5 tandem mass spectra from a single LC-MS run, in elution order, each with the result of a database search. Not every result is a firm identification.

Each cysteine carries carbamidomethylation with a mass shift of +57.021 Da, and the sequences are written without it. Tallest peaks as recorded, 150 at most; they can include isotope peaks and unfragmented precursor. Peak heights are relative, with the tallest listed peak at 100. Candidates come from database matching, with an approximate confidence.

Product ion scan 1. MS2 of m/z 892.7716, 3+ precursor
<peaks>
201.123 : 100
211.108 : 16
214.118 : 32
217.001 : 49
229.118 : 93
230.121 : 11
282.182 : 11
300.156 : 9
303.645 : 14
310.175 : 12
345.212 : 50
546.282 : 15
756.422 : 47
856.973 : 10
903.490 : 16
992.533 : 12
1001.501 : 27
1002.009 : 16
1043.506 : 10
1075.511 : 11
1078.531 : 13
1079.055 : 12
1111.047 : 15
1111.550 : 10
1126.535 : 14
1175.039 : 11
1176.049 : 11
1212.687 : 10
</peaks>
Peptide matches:
1. EVVEAM[+15.9949]CENTERPVIFPISNPTK (probable, 90%)
Identified fragments: 345.21 y3, 546.28 y5, 756.42 y7, 903.49 y8, 1212.69 y11, 856.97 y15²⁺, 1001.50 y17²⁺, 229.12 b2, 211.11 b2-H2O, 310.18 b3-H2O, 201.12 a2, 300.16 VEA internal, 230.12 b2 M+1, 1002.01 y17²⁺ M+1

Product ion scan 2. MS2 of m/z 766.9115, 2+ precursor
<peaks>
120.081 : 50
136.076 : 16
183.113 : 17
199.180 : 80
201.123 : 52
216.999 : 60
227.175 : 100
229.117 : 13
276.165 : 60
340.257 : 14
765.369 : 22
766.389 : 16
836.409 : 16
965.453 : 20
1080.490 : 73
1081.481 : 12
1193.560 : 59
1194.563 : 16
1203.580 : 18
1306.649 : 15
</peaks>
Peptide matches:
1. LLILDEATSSVDTR (possible, 55%)
2. ILILDEATSSVDTR (unlikely, 35%)
Identified fragments, assuming the first: 276.17 y2, 836.41 y8, 965.45 y9, 1080.49 y10, 1193.56 y11, 1306.65 y12, 227.18 b2, 340.26 b3, 199.18 a2, 201.12 LD-CO internal, 229.12 LD internal, 1194.56 y11 M+1

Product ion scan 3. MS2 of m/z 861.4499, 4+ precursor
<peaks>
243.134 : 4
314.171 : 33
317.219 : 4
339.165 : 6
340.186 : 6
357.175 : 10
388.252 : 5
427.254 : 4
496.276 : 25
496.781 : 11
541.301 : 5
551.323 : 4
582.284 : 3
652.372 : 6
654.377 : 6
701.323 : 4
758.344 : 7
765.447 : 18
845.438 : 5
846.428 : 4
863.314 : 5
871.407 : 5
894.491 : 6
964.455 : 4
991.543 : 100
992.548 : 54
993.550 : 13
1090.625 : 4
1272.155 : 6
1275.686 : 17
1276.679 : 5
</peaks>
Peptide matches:
1. AIELNISCPNVDHGNHGLLIGQVPELTYAAVK (probable, 90%)
Identified fragments: 317.22 y3, 388.25 y4, 551.32 y5, 652.37 y6, 765.45 y7, 894.49 y8, 991.54 y9, 496.28 y9²⁺, 1090.63 y10, 1275.69 y12, 314.17 b3, 427.25 b4, 541.30 b5, 654.38 b6, 243.13 IE internal, 339.17 ELN-H2O internal, 340.19 PEL internal, 357.18 ELN internal, 496.78 y9²⁺ M+1, 992.55 y9 M+1, 993.55 y9 M+2, 1276.68 y12 M+1

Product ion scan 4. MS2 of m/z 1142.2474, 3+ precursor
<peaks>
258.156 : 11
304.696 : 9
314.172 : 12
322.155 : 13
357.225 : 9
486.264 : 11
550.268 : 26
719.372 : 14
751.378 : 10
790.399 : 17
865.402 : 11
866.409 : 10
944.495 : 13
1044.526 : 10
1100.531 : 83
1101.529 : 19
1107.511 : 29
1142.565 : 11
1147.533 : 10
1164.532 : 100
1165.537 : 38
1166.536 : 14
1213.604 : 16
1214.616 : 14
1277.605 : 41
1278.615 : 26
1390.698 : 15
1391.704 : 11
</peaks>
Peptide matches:
1. IVSQTTSNLTTAAQYAAIEALIGNQDTVEVM[+15.9949]R (probable, 90%)
Identified fragments: 322.16 y2, 550.27 y4, 865.40 y7, 1107.51 y9, 1164.53 y10, 1277.61 y11, 1390.70 y12, 944.50 b9, 258.16 y2-CH4SO, 357.23 y3-CH4SO, 486.26 y4-CH4SO, 1100.53 y10-CH4SO, 314.17 AIE internal, 866.41 y7 M+1, 1101.53 y10-CH4SO M+1, 1165.54 y10 M+1, 1166.54 y10 M+2, 1278.62 y11 M+1, 1391.70 y12 M+1

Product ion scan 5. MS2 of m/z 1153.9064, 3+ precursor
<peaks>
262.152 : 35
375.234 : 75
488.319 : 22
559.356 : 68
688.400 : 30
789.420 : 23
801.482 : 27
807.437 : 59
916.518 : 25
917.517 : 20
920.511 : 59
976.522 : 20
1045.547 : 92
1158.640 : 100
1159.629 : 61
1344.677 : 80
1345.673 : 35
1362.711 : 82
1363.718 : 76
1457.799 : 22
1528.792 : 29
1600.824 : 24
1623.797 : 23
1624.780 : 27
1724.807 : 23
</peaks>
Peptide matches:
1. LNHVETLILDEADEMLNM[+15.9949]GFLEDIEAIISR (likely, 80%)
2. LNHVETLILDEADEM[+15.9949]LNMGFLEDIEAIISR (unlikely, 10%)
Identified fragments, assuming the first: 262.15 y2, 375.23 y3, 488.32 y4, 559.36 y5, 688.40 y6, 801.48 y7, 916.52 y8, 1045.55 y9, 1158.64 y10, 1362.71 y12, 1623.80 y14, 807.44 b7, 920.51 b8, 789.42 b7-H2O, 917.52 y8 M+1, 1363.72 y12 M+1

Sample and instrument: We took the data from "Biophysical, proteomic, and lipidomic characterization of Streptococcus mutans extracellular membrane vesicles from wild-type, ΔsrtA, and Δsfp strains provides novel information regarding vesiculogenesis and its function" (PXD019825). The sample originates from Streptococcus mutans serotype C. Streptococcus mutans wild type and deletion mutants of sortase A and the 4'-phosphopantetheinyl transferase Sfp were compared. These runs are the proteomes of cytoplasmic membrane preparations from each strain. The design tests how the gene deletions change the membrane proteome. Recorded for this sample: material: cytoplasmic membrane; medium: Terleckyj defined medium; genotype: sfp deletion. The digest was prepared with trypsin. The data come from Q Exactive HF.